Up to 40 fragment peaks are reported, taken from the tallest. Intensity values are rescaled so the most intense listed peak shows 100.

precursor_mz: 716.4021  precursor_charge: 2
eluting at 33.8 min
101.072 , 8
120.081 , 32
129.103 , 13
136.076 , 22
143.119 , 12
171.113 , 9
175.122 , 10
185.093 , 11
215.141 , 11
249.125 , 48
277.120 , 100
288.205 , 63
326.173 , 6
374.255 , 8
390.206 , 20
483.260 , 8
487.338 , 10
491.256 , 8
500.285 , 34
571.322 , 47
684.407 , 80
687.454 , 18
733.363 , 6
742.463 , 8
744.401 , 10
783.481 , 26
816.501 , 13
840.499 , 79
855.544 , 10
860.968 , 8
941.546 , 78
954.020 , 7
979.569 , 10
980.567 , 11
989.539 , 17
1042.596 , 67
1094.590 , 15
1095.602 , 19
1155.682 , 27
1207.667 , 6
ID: FELTTGVLAPDLR
Posterior probability: 0.99
Modifications: none
Elemental formula: C65H106N16O20
Error: +8.9 ppm
Bonds covered: 10 of 12
Protein match: Argininosuccinate synthase (argG, A0A4P6HL81)
Protein positions: 129-141
Order not fixed by the main ion series: F1-E2, P10-D11
Fragment assignments:
101.072 , 8 none
120.081 , 32 imm(F)
129.103 , 13 none
136.076 , 22 none
143.119 , 12 none
171.113 , 9 none
175.122 , 10 y1+
185.093 , 11 none
215.141 , 11 int. LT
249.125 , 48 a2+
277.120 , 100 b2+
288.205 , 63 y2+
326.173 , 6 int. PDL
374.255 , 8 none
390.206 , 20 b3+
483.260 , 8 y4-NH3+
487.338 , 10 none
491.256 , 8 b4+
500.285 , 34 y4+
571.322 , 47 y5+
684.407 , 80 y6+
687.454 , 18 none
733.363 , 6 none
742.463 , 8 none
744.401 , 10 none
783.481 , 26 y7+
816.501 , 13 none
840.499 , 79 y8+
855.544 , 10 none
860.968 , 8 none
941.546 , 78 y9+
954.020 , 7 none
979.569 , 10 none
980.567 , 11 none
989.539 , 17 none
1042.596 , 67 y10+
1094.590 , 15 none
1095.602 , 19 none
1155.682 , 27 y11+
1207.667 , 6 none

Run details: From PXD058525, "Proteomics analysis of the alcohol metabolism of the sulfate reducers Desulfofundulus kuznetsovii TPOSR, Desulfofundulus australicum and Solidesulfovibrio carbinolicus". Conditions of this sample: material: cells; genotype: wild type; treatment: electron donor: ethanol; dose: 20 mM; medium: sulfate basal medium with cobalt and vitamin B12; time: mid-exponential phase. The peptides come from proteins digested with trypsin. Acquired on Orbitrap Exploris 480 with HCD.